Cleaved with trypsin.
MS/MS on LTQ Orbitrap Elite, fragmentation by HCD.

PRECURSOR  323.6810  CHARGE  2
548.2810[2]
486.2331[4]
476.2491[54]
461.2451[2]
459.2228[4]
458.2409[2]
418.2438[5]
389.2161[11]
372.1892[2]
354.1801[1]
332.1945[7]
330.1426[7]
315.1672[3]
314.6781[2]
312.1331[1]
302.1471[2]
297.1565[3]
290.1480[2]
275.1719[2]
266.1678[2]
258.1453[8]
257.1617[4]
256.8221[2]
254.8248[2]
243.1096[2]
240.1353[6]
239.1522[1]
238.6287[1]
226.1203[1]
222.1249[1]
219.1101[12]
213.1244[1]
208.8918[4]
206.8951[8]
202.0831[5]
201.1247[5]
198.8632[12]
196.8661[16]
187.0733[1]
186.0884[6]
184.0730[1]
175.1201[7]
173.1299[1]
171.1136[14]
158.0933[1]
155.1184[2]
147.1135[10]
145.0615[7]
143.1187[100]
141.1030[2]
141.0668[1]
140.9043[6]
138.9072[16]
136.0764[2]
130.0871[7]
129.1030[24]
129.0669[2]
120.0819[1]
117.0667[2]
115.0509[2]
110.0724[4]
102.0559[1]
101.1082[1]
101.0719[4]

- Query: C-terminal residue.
  Lysine (K)

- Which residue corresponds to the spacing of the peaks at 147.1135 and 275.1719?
  Observed difference: 128.0584. Matching residue: glutamine (Q). Residue mass: 128.0586.

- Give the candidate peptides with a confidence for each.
  GLSGGQK (prob. 0.98)

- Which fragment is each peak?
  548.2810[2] ?
486.2331[4] ?
476.2491[54] y5
461.2451[2] ?
459.2228[4] y5-NH3
458.2409[2] y5-H2O
418.2438[5] ?
389.2161[11] y4
372.1892[2] b5
354.1801[1] b5-H2O
332.1945[7] y3
330.1426[7] int(SGGQ)
315.1672[3] b4
314.6781[2] precursor-H2O^2
312.1331[1] ?
302.1471[2] ?
297.1565[3] b4-H2O
290.1480[2] ?
275.1719[2] y2
266.1678[2] ?
258.1453[8] b3
257.1617[4] y2-H2O
256.8221[2] ?
254.8248[2] ?
243.1096[2] int(GGQ)
240.1353[6] b3-H2O
239.1522[1] ?
238.6287[1] y5^2
226.1203[1] ?
222.1249[1] ?
219.1101[12] ?
213.1244[1] ?
208.8918[4] ?
206.8951[8] ?
202.0831[5] int(SGG)
201.1247[5] int(LS)
198.8632[12] ?
196.8661[16] ?
187.0733[1] ?
186.0884[6] int(GQ)
184.0730[1] int(SGG-H2O)
175.1201[7] ?
173.1299[1] int(LS-CO)
171.1136[14] b2
158.0933[1] int(GQ-CO)
155.1184[2] ?
147.1135[10] y1
145.0615[7] int(SG)
143.1187[100] a2
141.1030[2] ?
141.0668[1] ?
140.9043[6] ?
138.9072[16] ?
136.0764[2] ?
130.0871[7] y1-NH3
129.1030[24] y1-H2O
129.0669[2] ?
120.0819[1] ?
117.0667[2] int(SG-CO)
115.0509[2] int(GG)
110.0724[4] ?
102.0559[1] ?
101.1082[1] immonium K
101.0719[4] immonium Q

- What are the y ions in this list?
  y1, y2, y3, y4 and y5.

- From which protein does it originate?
  Elongation factor 3 (CEF3, P25997), residues 901 to 907; the same sequence is also encoded elsewhere (other genes: 1).

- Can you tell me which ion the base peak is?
  The ion a2 gives the peak at m/z 143.1187; it corresponds to the first 2 residues (GL), charge 1+, minus CO.

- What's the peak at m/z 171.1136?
  The signal at m/z 171.1136 corresponds to b2, namely the first 2 residues (GL), charge 1+.